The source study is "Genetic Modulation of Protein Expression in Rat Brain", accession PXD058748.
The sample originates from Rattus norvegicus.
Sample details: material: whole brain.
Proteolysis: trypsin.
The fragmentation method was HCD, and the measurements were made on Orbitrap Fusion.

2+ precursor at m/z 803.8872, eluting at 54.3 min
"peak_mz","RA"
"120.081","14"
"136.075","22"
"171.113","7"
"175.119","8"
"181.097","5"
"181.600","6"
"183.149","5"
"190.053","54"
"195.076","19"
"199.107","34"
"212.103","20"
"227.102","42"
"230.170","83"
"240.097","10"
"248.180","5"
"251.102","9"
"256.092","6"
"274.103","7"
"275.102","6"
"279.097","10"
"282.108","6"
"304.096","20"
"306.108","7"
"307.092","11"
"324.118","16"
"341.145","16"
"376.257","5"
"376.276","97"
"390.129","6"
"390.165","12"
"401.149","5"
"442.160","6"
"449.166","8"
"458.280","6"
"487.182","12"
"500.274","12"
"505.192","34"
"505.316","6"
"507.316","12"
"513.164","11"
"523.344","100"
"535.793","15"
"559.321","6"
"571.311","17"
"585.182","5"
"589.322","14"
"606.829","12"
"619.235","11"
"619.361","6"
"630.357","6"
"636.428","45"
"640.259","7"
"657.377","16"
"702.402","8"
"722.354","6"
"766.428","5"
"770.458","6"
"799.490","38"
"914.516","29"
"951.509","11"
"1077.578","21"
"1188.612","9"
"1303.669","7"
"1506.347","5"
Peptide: (+42.01)-M(+15.99)NPEYDYLFK(+229.16) (99%)
Modifications: acetylation on the N-terminus, oxidation on M1 and a TMT 6/10/11-plex tag on K10 | Calculated mass: 1605.7588 Da | Intensity explained: 69% | Backbone bonds with an ion: 9 of 9 | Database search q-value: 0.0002 | Precursor neutral mass: 1605.760 Da
Marked peaks: y2 523.344, y1 376.276, cleaved tag 230.170, b1 190.053, y3 636.428, internal PE 227.102, y4 799.490, internal PE-CO 199.107, internal PEYD 505.192, y5 914.516, Y immonium 136.075, y6 1077.578, b2 304.096, internal NP 212.103, internal NPE 341.145, F immonium 120.081, internal PEY 390.165, b4-NH3 513.164, internal YD 279.097, b2-CH4SO 240.097, y7-H2O 1188.612, internal YD-CO 251.102, y8 1303.669, internal YDY 442.160, b3 401.149